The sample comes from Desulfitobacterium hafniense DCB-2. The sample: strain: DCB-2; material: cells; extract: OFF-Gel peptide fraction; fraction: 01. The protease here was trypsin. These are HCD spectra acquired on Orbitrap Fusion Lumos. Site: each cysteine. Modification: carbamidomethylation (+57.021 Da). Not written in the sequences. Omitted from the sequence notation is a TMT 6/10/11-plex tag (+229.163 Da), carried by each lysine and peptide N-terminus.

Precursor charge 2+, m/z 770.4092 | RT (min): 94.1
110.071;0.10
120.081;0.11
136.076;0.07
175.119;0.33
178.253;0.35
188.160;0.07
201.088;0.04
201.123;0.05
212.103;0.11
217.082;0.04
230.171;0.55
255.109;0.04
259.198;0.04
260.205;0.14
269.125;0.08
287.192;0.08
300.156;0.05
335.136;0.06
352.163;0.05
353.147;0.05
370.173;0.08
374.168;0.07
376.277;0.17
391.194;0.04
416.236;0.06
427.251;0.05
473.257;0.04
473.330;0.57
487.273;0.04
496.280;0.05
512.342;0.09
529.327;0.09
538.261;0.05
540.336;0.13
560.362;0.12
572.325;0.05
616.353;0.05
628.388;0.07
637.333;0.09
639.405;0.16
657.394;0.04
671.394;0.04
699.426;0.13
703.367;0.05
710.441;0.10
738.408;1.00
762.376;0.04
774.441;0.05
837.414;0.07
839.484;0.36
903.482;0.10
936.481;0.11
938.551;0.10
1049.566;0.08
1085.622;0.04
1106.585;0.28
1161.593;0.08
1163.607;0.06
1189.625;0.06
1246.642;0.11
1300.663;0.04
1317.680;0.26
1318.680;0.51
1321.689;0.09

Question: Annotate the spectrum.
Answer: 175.119 y1; 391.194 y3; 538.261 y4; 637.333 y5; 837.414 y7; 936.481 y8; 1049.566 y9; 1106.585 y10; 287.192 b1; 774.441 b6; 903.482 b7; 374.168 y3-NH3; 1189.625 y11-CH4SO; 427.251 b3-CH4SO; 540.336 b4-CH4SO; 639.405 b5-CH4SO; 710.441 b6-CH4SO; 839.484 b7-CH4SO; 938.551 b8-CH4SO; 1085.622 b9-CH4SO; 259.198 a1; 738.408 prec-CH4SO²⁺; 120.081 imm(F); 230.171 cleaved tag

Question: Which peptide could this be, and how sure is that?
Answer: GM(ox)GLVAEVFSER
Confidence in the match: high, 99%

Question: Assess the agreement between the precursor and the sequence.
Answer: Theory gives m/z 770.4056; the error is then +4.7 ppm.

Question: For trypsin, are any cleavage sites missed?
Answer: Count: 0.

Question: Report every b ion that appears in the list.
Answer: b1, b6 and b7.